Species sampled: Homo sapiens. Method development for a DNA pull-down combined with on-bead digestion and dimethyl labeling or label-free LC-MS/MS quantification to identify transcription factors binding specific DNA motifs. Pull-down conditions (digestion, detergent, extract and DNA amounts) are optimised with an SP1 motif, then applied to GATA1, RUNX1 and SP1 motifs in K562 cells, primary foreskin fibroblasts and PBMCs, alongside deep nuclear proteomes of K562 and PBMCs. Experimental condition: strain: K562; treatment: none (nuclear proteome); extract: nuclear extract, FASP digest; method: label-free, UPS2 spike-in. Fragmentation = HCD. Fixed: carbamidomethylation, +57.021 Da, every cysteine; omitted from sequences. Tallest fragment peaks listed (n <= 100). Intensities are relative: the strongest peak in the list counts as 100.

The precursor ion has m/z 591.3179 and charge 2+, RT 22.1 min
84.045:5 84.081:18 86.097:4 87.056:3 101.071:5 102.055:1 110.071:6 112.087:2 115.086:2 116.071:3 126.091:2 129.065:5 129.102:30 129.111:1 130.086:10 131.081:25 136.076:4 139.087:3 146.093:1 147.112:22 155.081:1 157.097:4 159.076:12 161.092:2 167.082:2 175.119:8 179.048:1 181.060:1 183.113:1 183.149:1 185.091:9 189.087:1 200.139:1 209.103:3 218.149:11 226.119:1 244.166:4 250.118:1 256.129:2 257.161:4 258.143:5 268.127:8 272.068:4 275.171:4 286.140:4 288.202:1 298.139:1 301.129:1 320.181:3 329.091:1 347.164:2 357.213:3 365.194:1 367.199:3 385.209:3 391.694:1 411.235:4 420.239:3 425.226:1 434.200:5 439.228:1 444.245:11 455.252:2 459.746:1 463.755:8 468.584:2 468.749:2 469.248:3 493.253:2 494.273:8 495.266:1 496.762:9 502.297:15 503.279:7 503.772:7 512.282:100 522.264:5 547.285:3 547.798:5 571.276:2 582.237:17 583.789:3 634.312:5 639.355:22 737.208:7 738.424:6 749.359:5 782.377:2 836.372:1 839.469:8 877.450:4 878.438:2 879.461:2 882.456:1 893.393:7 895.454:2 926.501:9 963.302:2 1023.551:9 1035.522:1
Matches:
1) SAPSTVHGGIQK, probability 99%
PTMs: none
Calculated monoisotopic mass: 1180.6200 Da
Precursor error: +1.0 ppm
Intensity explained: 66%
Cleavages seen: 9 of 11
Order not shown by the fragments: G8-I10
Ion assignments: Imm-Q-17 = 84.045, Imm-K-17 = 84.081, Imm-L/I = 86.097, Imm-Q = 101.071, Imm-H = 110.071, y1-18 = 129.102, y1-17 = 130.086, a2 = 131.081, y1 = 147.112, int. PS-28 = 157.097, b2 = 159.076, int. ST-28 = 161.092, int. PS-18 = 167.082, int. PS = 185.091, int. ST = 189.087, b3 = 256.129, y2-18 = 257.161, y2-17 = 258.143, int. PST-18 = 268.127, y2 = 275.171, int. PST = 286.140, y6^2+ = 320.181, int. HGGI = 365.194, int. PSTV = 385.209, y8-18^2+ = 411.235, y8^2+ = 420.239, y9^2+ = 463.755, y5 = 502.297, y10-18^2+ = 503.279, y10-17^2+ = 503.772, y10^2+ = 512.282, int. PSTVH = 522.264, y11^2+ = 547.798, y6 = 639.355, y7 = 738.424, y8 = 839.469, y9 = 926.501, y10 = 1023.551, b11 = 1035.522
Likely co-fragmented peptide: QCGSDSLSGDR (2+), giving y1 = 175.119, y3 = 347.164, y4 = 434.200, y5 = 547.285, y6 = 634.312, y8 = 836.372, y9 = 893.393